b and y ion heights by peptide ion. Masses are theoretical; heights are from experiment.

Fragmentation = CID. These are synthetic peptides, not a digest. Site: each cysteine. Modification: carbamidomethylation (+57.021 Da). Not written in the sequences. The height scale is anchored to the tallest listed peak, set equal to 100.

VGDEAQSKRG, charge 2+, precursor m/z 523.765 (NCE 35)
232.140[7.00] y2
272.124[9.00] b3
288.167[1.00] y5^2
323.685[100.00] y6^2
360.235[10.00] y3
388.206[43.99] y7^2
401.167[9.00] b4
408.198[3.00] b8^2
445.720[50.98] y8^2
447.267[18.99] y4
472.204[3.00] b5
474.231[4.00] y9^2
486.249[5.00] b9^2
575.326[35.01] y5
600.262[4.00] b6
646.363[37.99] y6
775.406[13.00] y7
890.433[2.00] y8
947.454[2.00] y9

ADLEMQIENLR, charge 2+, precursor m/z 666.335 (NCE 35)
288.203[6.00] y2
300.155[2.00] b3
322.690[11.00] y5^2
386.719[1.00] y6^2
402.246[2.00] y3
429.198[18.01] b4
452.239[3.00] y7^2
516.761[7.00] y8^2
531.289[100.00] y4
560.238[4.00] b5
573.303[31.01] y9^2
630.816[9.00] y10^2
644.373[16.00] y5
772.431[3.00] y6
903.472[22.00] y7
930.424[1.00] b8
1032.514[18.01] y8
1044.467[9.00] b9
1157.551[4.00] b10

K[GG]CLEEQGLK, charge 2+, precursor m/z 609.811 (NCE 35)
260.197[6.00] y2
317.218[14.00] y3
387.676[1.00] b5^2
403.176[21.00] b2
445.277[20.00] y4
488.742[2.00] y8^2
516.260[18.99] b3
536.758[3.00] b8^2
574.320[30.00] y5
645.302[12.00] b4
703.362[50.00] y6
774.345[15.00] b5
816.446[100.00] y7
902.404[11.00] b6
959.425[11.00] b7
976.477[28.00] y8
1072.509[18.01] b8

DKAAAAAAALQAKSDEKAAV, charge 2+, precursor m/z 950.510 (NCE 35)
388.255[2.00] y4
517.298[2.00] y5
527.288[2.00] b12^2
528.278[8.00] b6
580.320[2.00] y11^2
599.315[10.00] b7
651.357[1.00] y13^2
670.352[7.00] b8
692.365[2.00] b15^2
719.357[8.00] y7
741.389[13.00] b9
756.886[8.00] b16^2
757.912[3.00] y16^2
793.431[2.00] y17^2
820.934[35.01] b17^2
828.949[8.00] y18^2
847.452[43.99] y8
854.473[16.00] b10
856.452[33.01] b18^2
891.971[100.00] b19^2
892.997[32.01] y19^2
918.489[18.99] y9
982.532[9.00] b11
1046.548[4.00] y10
1053.569[7.00] b12
1159.632[7.00] y11
1181.664[9.00] b13
1230.669[10.00] y12
1301.706[13.00] y13
1372.743[11.00] y14
1383.723[14.00] b15
1443.780[6.00] y15
1512.765[2.00] b16
1514.817[4.00] y16

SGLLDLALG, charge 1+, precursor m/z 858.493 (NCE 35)
486.256[4.00] b5
599.340[14.00] b6
670.377[48.00] b7
783.461[100.00] b8

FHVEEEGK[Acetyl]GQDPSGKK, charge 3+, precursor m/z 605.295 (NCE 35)
257.126[3.00] b4^2
258.661[9.00] y5^2
285.135[25.00] b2
332.229[1.00] y3
384.203[8.00] b3
408.714[3.00] y8^2
419.261[2.00] y4
493.767[2.00] y9^2
499.733[2.00] b8^2
513.246[3.00] b4
516.314[26.00] y5
522.278[6.00] y10^2
528.243[3.00] b9^2
586.799[9.00] y11^2
592.273[1.00] b10^2
631.341[5.00] y6
642.288[7.00] b5
649.786[6.00] b11^2
651.320[4.00] y12^2
715.842[18.99] y13^2
741.828[4.00] b13^2
759.400[2.00] y7
765.376[100.00] y14^2
770.339[1.00] b14^2
771.331[5.00] b6
816.421[12.00] y8
828.352[4.00] b7
833.905[3.00] y15^2
834.387[3.00] b15^2
998.458[6.00] b8
1043.548[1.00] y10
1055.479[1.00] b9
1298.565[6.00] b11

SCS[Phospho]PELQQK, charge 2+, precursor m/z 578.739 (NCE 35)
248.070[37.99] b2
258.661[4.00] y4^2
275.171[9.00] y2
323.182[2.00] y5^2
371.708[7.00] y6^2
403.230[22.00] y3
415.068[38.99] b3
455.208[6.00] y7^2
512.121[13.00] b4
516.314[39.99] y4
535.223[22.00] y8^2
641.164[15.00] b5
645.357[8.00] y5
742.409[100.00] y6
754.248[12.00] b6
882.306[6.00] b7
909.408[32.01] y7
1010.365[10.00] b8

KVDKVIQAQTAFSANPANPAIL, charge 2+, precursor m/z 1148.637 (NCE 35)
343.198[1.00] b3
413.276[10.00] y4
471.293[3.00] b4
527.319[4.00] y5
570.361[3.00] b5
665.380[3.00] b12^2
683.445[10.00] b6
695.409[20.00] y7
801.436[8.00] b15^2
809.452[7.00] y8
811.504[16.00] b7
880.489[3.00] y9
882.541[13.00] b8
885.481[7.00] b17^2
942.502[68.99] b18^2
967.521[11.00] y10
977.541[4.00] y19^2
991.029[4.00] b19^2
1010.599[24.00] b9
1026.547[28.00] b20^2
1083.089[100.00] b21^2
1084.589[17.00] y21^2
1111.647[12.00] b10
1114.589[12.00] y11
1182.684[21.00] b11
1185.626[3.00] y12
1286.674[4.00] y13
1329.753[38.99] b12
1414.733[4.00] y14
1416.785[8.00] b13
1485.770[10.00] y15
1487.822[18.01] b14
1601.865[49.00] b15
1613.828[6.00] y16
1726.912[3.00] y17
1769.954[10.00] b17
1883.997[25.00] b18
1954.076[4.00] y19

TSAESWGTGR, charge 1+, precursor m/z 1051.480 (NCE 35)
390.210[5.00] y4
576.289[12.00] y5
662.278[2.00] b6
663.321[100.00] y6
719.299[1.00] b7
792.363[3.00] y7
820.347[1.00] b8
863.401[7.00] y8
877.369[2.00] b9
950.433[5.00] y9

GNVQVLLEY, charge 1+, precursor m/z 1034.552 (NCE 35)
498.267[6.00] b5
537.292[1.00] y4
611.351[14.00] b6
636.360[4.00] y5
724.435[38.99] b7
764.419[3.00] y6
853.478[100.00] b8